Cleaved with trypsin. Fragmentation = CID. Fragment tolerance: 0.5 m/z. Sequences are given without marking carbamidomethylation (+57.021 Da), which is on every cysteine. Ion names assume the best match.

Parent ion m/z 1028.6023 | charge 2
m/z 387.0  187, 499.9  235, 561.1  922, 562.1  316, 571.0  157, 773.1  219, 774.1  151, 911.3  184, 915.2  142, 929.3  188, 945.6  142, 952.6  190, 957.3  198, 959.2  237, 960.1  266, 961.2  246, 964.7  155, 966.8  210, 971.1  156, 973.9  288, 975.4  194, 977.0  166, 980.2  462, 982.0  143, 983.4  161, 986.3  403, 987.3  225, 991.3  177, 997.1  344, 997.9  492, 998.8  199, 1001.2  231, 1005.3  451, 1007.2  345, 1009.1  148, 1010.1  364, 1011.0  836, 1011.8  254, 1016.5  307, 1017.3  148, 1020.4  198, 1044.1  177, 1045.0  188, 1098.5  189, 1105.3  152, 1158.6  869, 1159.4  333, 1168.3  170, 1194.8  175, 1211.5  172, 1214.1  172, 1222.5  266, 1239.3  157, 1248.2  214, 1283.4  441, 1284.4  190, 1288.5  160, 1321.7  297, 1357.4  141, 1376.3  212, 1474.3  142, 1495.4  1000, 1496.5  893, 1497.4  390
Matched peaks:
- y5, 561.1
- y5 isotope, 562.1
- y7, 773.1
- y8-18, 911.3
- y8, 929.3
- b9, 957.3
- y9, 986.3
- y9 isotope, 987.3
- b12, 1283.4
- b12 isotope, 1284.4
- y12, 1376.3
- b14, 1495.4
- b14 isotope, 1496.5
Sequence: IAVIGLLYNLGRPDPFLGK (good)
Modified residues: none | Calculated monoisotopic mass: 2055.1881 Da | Bonds covered: 6 of 18 | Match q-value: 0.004 | Observed mass: 2055.190 Da